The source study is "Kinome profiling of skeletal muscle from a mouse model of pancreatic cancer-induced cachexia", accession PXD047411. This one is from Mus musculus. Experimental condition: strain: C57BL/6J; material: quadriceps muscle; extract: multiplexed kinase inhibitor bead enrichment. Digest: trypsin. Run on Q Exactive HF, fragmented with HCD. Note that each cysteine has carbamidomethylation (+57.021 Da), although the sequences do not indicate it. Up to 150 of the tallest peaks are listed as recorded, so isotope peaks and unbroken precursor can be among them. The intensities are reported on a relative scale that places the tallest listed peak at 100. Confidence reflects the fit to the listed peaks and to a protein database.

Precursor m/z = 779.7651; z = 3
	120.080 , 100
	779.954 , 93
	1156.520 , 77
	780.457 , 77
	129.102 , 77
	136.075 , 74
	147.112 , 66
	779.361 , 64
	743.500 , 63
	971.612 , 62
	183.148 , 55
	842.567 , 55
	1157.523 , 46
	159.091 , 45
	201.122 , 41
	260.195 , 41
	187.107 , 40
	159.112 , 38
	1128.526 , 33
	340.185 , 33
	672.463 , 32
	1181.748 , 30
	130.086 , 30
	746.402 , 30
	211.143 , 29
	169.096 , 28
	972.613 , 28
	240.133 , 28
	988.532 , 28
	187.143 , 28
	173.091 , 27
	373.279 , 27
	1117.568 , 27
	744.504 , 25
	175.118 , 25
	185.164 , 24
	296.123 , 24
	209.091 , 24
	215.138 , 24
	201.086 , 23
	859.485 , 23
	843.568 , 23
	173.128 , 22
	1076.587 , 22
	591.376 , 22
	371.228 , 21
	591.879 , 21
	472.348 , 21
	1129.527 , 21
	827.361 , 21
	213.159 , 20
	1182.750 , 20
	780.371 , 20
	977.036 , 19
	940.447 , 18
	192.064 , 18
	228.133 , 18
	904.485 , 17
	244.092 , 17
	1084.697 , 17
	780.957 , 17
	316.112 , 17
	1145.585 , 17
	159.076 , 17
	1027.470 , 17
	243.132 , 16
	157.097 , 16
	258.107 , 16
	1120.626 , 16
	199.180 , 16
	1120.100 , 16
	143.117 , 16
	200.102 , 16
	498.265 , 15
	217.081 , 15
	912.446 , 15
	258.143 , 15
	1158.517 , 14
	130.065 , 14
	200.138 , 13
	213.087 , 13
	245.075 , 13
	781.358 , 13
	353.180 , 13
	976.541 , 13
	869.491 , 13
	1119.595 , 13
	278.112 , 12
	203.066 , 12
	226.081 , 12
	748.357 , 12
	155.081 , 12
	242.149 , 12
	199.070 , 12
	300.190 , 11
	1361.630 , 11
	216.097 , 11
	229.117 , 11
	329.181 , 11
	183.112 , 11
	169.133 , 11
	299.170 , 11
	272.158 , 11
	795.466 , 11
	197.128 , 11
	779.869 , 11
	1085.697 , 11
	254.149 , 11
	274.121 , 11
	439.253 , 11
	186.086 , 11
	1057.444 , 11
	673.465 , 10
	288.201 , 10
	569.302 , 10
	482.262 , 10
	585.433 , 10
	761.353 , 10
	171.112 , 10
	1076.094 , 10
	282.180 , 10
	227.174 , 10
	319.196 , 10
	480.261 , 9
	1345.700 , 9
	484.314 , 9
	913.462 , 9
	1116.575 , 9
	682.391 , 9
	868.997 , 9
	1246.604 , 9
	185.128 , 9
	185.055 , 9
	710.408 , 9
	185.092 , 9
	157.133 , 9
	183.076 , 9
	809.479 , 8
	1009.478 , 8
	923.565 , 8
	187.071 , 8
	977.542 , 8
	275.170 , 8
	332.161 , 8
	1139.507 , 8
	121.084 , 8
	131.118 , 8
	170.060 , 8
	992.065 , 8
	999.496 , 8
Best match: no confident match
Neutral mass: 2336.273 Da